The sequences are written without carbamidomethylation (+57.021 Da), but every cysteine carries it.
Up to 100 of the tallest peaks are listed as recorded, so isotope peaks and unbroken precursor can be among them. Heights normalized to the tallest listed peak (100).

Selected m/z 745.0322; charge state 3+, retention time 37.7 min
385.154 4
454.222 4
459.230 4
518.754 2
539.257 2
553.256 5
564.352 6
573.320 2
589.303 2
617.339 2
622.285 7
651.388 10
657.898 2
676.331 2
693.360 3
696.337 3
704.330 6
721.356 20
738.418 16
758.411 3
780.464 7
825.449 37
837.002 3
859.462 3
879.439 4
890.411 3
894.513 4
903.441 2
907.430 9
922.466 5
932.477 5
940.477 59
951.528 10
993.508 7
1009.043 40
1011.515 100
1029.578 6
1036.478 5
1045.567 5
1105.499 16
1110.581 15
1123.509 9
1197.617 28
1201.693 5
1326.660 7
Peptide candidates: {"SDKQYVWESVADSSSYLIR": "high"}
Modifications: none
Formula: C99H149N25O34
Share of listed intensity explained: 76%
Bonds covered: 11 of 18
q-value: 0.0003
Measured neutral mass: 2232.075 Da
Residues the ladder does not order: S1-Y5, Y16-R19
What each peak is: 1011.515: y(9), 940.477: y(8), 825.449: y(7), 1197.617: y(11), 721.356: b(6), 738.418: y(6), 1105.499: b(9)-H2O, 1110.581: y(10), 651.388: y(5), 1123.509: b(9), 907.430: b(7), 993.508: y(9)-H2O, 1326.660: y(12), 622.285: b(5), 704.330: b(6)-NH3, 564.352: y(4), 553.256: b(9)-H2O(2+), 1036.478: b(8), 922.466: y(8)-H2O, 879.439: a(7), 454.222: b(7)(2+), 693.360: a(6), 890.411: b(7)-NH3

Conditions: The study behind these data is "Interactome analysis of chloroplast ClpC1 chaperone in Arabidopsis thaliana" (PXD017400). Organism of origin: Arabidopsis thaliana. The digest was prepared with trypsin. Acquisition instrument: Q Exactive.